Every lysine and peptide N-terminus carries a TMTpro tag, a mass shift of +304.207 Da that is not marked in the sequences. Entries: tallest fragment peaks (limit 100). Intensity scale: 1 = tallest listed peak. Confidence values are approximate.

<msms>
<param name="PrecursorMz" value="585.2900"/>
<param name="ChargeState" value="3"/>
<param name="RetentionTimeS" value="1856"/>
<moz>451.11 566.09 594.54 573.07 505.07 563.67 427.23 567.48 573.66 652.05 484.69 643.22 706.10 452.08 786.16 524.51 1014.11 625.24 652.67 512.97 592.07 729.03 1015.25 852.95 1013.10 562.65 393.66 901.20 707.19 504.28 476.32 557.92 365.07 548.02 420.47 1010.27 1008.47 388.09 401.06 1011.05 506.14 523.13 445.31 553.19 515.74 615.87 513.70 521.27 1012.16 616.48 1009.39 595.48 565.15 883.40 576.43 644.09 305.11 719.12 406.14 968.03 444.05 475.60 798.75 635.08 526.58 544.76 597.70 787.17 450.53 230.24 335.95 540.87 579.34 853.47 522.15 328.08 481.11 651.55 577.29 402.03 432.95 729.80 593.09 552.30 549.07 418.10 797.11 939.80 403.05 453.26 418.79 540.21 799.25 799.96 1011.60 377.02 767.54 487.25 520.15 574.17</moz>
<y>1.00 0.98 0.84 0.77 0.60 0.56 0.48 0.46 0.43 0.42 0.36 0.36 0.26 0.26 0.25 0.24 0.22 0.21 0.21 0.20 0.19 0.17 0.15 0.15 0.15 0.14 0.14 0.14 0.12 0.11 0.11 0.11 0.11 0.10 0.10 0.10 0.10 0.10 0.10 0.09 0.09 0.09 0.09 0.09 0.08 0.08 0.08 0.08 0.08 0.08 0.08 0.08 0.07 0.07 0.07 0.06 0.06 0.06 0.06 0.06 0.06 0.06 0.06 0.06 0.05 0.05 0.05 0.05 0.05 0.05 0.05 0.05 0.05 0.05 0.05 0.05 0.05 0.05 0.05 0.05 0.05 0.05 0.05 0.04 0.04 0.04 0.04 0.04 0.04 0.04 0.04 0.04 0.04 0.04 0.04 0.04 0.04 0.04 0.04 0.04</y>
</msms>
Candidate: TVSNM(+15.99)DGM(+31.99)DK 0.90
Formula: C58[13C]14H122N14[15N]4O27S2
Error: -2.1 ppm
Bonds covered: 9 of 9
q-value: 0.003
Measured neutral mass: 1752.848 Da
Annotation: y1 = 451.11, y2 = 566.09, y3 = 729.03, y3²⁺ = 365.07, y4 = 786.16, y4²⁺ = 393.66, y5 = 901.20, y6²⁺ = 524.51, y8²⁺ = 625.24, b1 = 406.14, b2 = 505.07, b3 = 592.07, b4 = 706.10, b5²⁺ = 427.23, b6²⁺ = 484.69, b7²⁺ = 512.97, b8²⁺ = 594.54, b9²⁺ = 652.05, b9-H2O²⁺ = 643.22, y1 iso1 = 452.08, b2 iso1 = 506.14, b3 iso1 = 593.09, b4 iso1 = 707.19, y4 iso1 = 787.17

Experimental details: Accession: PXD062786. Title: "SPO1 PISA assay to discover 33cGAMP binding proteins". Sample organism: Bacillus phage SPO1. The study asks which proteins in Bacillus phage SPO1-infected cell lysate bind the bacterial immune signal 3′3′-cGAMP, as part of discovering the anti-CBASS protein Acb4. Lysates were incubated with buffer, 3′3′-cGAMP or 3′3′-cGG, heated across a temperature gradient, and the soluble proteins were compared by TMT-multiplexed proteome integral solubility alteration (PISA) proteomics. Conditions of this sample: material: phage-infected cell lysate; extract: soluble protein after heat treatment (PISA); multiplexed conditions: buffer control, 3′3′-cGAMP 200 µM, 3′3′-cGG 200 µM; heat gradient 48–58 °C. Enzymatic digestion was performed using trypsin. Data were collected with CID fragmentation on Orbitrap Eclipse. MS2 resolution: low (0.5 m/z tolerance).